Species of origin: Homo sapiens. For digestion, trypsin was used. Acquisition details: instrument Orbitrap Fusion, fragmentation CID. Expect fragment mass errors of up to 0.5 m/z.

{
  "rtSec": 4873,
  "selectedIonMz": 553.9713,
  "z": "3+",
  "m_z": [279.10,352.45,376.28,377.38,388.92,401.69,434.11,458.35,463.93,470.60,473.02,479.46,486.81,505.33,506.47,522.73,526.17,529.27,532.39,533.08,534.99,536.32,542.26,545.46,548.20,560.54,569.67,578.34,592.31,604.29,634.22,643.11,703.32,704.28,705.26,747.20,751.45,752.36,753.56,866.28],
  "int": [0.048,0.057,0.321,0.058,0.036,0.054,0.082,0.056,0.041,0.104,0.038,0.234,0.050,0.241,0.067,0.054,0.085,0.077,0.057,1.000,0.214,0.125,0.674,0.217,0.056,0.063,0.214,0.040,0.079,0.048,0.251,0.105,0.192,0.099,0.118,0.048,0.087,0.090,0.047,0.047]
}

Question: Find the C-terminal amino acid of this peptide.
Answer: Lysine (K).

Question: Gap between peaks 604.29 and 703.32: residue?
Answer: The residue matching the gap of 99.03 is valine (V), residue mass 99.07.

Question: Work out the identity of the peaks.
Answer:
376.28 y1
377.38 y1 M+1
434.11 b5^2+
479.46 y6^2+
505.33 y2
506.47 y2 M+1
534.99 b7^2+
548.20 p-18^3+
578.34 b8^2+
592.31 y3
604.29 b3
643.11 b9^2+
703.32 b4
704.28 b4 M+1

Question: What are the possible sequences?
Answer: [TMT6plex]-VQFVYDSSEK[TMT6plex]
Confidence: 0.99

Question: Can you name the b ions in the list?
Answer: b3, b4, b5, b7, b8 and b9.

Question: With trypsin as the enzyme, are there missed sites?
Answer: No.

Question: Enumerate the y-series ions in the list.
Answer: y1, y2, y3 and y6.